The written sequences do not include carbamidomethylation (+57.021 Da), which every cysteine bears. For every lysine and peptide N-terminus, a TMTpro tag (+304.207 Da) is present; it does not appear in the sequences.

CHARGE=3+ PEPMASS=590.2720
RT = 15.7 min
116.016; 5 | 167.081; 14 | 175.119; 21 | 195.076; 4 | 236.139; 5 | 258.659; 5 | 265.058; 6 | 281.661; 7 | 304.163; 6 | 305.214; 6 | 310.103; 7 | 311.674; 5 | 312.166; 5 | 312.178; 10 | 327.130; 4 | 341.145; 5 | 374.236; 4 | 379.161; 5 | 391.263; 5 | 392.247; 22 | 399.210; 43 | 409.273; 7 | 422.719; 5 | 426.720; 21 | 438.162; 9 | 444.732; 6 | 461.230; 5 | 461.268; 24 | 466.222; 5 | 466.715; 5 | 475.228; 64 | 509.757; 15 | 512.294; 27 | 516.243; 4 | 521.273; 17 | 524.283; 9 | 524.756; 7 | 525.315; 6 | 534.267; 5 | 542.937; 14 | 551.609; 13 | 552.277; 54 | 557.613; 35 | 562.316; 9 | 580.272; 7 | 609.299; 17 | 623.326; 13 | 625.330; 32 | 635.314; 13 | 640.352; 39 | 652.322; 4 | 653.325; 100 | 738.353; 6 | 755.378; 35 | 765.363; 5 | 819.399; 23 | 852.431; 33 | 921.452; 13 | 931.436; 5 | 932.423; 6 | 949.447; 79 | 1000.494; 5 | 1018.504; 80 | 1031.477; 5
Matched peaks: y1 175.119, y2 312.178, y3 399.210, y4 512.294, y5 640.352, y6 755.378, y7 852.431, y7++ 426.720, b1 392.247, b2 552.277, b3 653.325, y5-NH3 623.326, y5-H2O++ 311.674, y5-NH3++ 312.166, y6-NH3 738.353, y8-H3PO4 921.452, y8-H3PO4++ 461.230, y9-H3PO4 1018.504, y9-H3PO4++ 509.757, b2-H2O 534.267, b3-H2O 635.314, b5-H3PO4 819.399, b7-H3PO4 1031.477, a2 524.283, a3 625.330, precursor-H3PO4+++ 557.613, PS(ph) internal 265.058, PDQ internal 341.145, intact tag 305.214
Candidate: SCTPS(ph)PDQISHR
Assignment confidence: almost certain
Alternative assignments: -
Theoretical neutral mass: 1767.7936 Da
Error: +0.3 ppm
Matched intensity: 63%
Protein: Zinc finger CCCH-type antiviral protein 1 (ZC3HAV1, Q7Z2W4)
Organism: Homo sapiens
Residues whose order the peaks leave open: P4-S5

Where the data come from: This sample is of Homo sapiens origin. Urea lysis, reduction/alkylation, LysC/trypsin digestion, TMTpro-18plex labelling, Fe-NTA phosphopeptide enrichment (mini-phos), StageTip desalting; nanoLC on Accucore C18 column, Orbitrap Fusion Lumos with FAIMSpro, high-resolution MS2. Recorded for this sample: extract: phosphopeptide enrichment (Fe-NTA). The peptides result from digestion with trypsin. Which instrument and fragmentation? Orbitrap Fusion Lumos and HCD.